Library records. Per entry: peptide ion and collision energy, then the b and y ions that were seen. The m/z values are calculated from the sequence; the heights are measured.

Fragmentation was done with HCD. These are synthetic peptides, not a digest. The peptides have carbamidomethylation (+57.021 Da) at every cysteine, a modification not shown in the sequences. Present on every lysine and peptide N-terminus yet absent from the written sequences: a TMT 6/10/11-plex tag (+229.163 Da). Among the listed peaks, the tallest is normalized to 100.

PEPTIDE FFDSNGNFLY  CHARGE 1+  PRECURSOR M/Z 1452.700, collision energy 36
* 377.239 <50> b1
* 524.307 <23> b2
* 639.334 <100> b3
* 726.366 <17> b4
* 840.409 <23> b5
* 897.430 <21> b6
* 1011.473 <53> b7
* 1158.542 <11> b8
* 1271.626 <1> b9

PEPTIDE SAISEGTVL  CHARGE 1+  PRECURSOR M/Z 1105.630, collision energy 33
* 231.170 <2> y2
* 317.202 <29> b1
* 388.239 <84> b2
* 501.323 <100> b3
* 588.355 <47> b4
* 717.398 <64> b5
* 774.419 <43> b6
* 875.467 <84> b7
* 974.536 <46> b8

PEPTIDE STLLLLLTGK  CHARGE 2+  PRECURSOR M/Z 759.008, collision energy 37
* 317.202 <22> b1
* 376.276 <20> y1
* 418.250 <38> b2
* 433.297 <48> y2
* 531.334 <71> b3
* 534.345 <70> y3
* 644.418 <100> b4
* 647.429 <66> y4
* 757.502 <93> b5
* 760.513 <61> y5
* 870.586 <66> b6
* 873.597 <48> y6
* 983.670 <26> b7
* 986.681 <27> y7
* 1084.718 <11> b8
* 1099.765 <10> y8
* 1141.739 <2> b9
* 1200.813 <10> y9

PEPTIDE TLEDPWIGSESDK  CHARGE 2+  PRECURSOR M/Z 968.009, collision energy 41
* 331.218 <50> b1
* 376.276 <57> y1
* 444.302 <24> b2
* 491.303 <8> y2
* 573.345 <30> b3
* 578.335 <16> y3
* 688.371 <100> b4
* 707.377 <5> y4
* 785.424 <8> b5
* 794.409 <7> y5
* 851.431 <25> y6
* 964.515 <10> y7
* 971.504 <8> b6
* 1084.588 <2> b7
* 1150.594 <4> y8
* 1247.647 <12> y9

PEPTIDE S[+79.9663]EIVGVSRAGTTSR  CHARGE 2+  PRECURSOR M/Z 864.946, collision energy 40
* 175.119 <100> y1
* 262.151 <24> y2
* 363.199 <15> y3
* 397.169 <14> b1
* 496.268 <11> y10(2+)
* 521.268 <23> y5
* 526.211 <4> b2
* 545.802 <11> y11(2+)
* 592.305 <50> y6
* 602.344 <48> y12(2+)
* 639.295 <4> b3
* 666.865 <17> y13(2+)
* 835.438 <29> y8
* 894.453 <5> b6
* 934.506 <13> y9
* 991.528 <8> y10
* 1090.596 <8> y11
* 1366.693 <8> b11

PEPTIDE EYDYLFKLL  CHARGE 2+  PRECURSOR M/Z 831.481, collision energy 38
* 359.213 <54> b1
* 522.276 <16> b2
* 602.444 <26> y3
* 637.303 <100> b3
* 709.392 <64> b7(2+)
* 749.512 <28> y4
* 765.934 <27> b8(2+)
* 800.366 <36> b4
* 862.596 <13> y5
* 913.450 <35> b5
* 1025.660 <28> y6
* 1060.519 <20> b6
* 1140.687 <7> y7
* 1303.750 <10> y8

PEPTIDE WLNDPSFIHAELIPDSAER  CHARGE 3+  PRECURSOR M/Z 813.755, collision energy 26
* 462.231 <33> y4
* 619.312 <50> y11(2+)
* 670.353 <50> b9(2+)
* 674.310 <83> y6
* 705.872 <42> b10(2+)
* 758.403 <100> b4
* 770.393 <58> b11(2+)
* 787.394 <33> y7
* 826.935 <58> b12(2+)
* 841.431 <92> y15(2+)
* 883.477 <50> b13(2+)
* 900.479 <25> y8
* 989.517 <8> b15(2+)
* 1029.521 <42> y9
* 1089.557 <25> b7
* 1100.558 <50> y10
* 1202.641 <42> b8
* 1237.617 <25> y11

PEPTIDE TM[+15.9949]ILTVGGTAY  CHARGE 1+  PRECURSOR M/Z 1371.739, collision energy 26
* 331.218 <4> b1
* 478.253 <8> b2
* 591.337 <22> b3
* 668.325 <2> y7
* 704.421 <53> b4
* 805.469 <54> b5
* 904.538 <100> b6
* 961.559 <31> b7
* 1018.580 <22> b8
* 1119.628 <44> b9
* 1190.665 <45> b10

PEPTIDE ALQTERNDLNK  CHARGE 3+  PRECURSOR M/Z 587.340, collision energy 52
* 301.207 <100> b1
* 302.205 <9> y3(2+)
* 376.276 <37> y1
* 414.291 <77> b2
* 464.774 <4> b6(2+)
* 490.319 <30> y2
* 521.796 <2> b7(2+)
* 542.350 <51> b3
* 579.309 <9> b8(2+)
* 603.403 <16> y3
* 643.398 <17> b4
* 718.430 <4> y4
* 772.440 <10> b5
* 832.473 <4> y5
* 1384.738 <2> b10

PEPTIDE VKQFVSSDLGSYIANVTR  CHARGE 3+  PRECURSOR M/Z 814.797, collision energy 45
* 175.119 <81> y1
* 276.167 <14> y2
* 329.239 <41> b1
* 343.752 <27> b2(2+)
* 375.235 <8> y3
* 407.781 <68> b3(2+)
* 481.315 <58> b4(2+)
* 489.278 <13> y4
* 530.850 <25> b5(2+)
* 560.315 <26> y5
* 574.366 <16> b6(2+)
* 617.882 <7> b7(2+)
* 673.399 <17> y6
* 675.395 <100> b8(2+)
* 686.497 <13> b2
* 731.937 <8> b9(2+)
* 760.448 <29> b10(2+)
* 803.964 <9> b11(2+)
* 814.555 <16> b3
* 836.462 <12> y7
* 923.495 <14> y8
* 961.624 <9> b4
* 980.516 <33> y9
* 1057.576 <3> y17(2+)
* 1060.692 <4> b5
* 1093.600 <51> y10
* 1208.627 <9> y11
* 1295.659 <9> y12
* 1349.783 <7> b8
* 1382.691 <13> y13
* 1481.759 <4> y14
* 1628.828 <3> y15

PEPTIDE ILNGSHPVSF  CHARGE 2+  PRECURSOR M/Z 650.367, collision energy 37
* 166.086 <5> y1
* 253.118 <12> y2
* 343.254 <13> b1
* 352.187 <1> y3
* 426.250 <33> b6(2+)
* 449.239 <11> y4
* 456.338 <9> b2
* 474.777 <6> b7(2+)
* 524.311 <6> b8(2+)
* 567.827 <3> b9(2+)
* 570.381 <10> b3
* 627.403 <24> b4
* 714.435 <100> b5
* 851.494 <40> b6

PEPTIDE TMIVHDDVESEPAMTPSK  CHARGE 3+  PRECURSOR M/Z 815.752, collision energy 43
* 280.684 <4> y3(2+)
* 331.218 <16> b1
* 376.276 <29> y1
* 406.239 <19> b5(2+)
* 462.258 <52> b2
* 463.308 <17> y2
* 463.752 <30> b6(2+)
* 521.265 <100> b7(2+)
* 560.361 <80> y3
* 570.800 <9> b8(2+)
* 575.342 <81> b3
* 635.321 <6> b9(2+)
* 661.408 <15> y4
* 674.411 <73> b4
* 678.837 <1> b10(2+)
* 792.449 <6> y5
* 811.470 <3> b5
* 863.486 <4> y6
* 926.497 <3> b6
* 960.539 <6> y7
* 1041.524 <5> b7
* 1269.635 <1> b9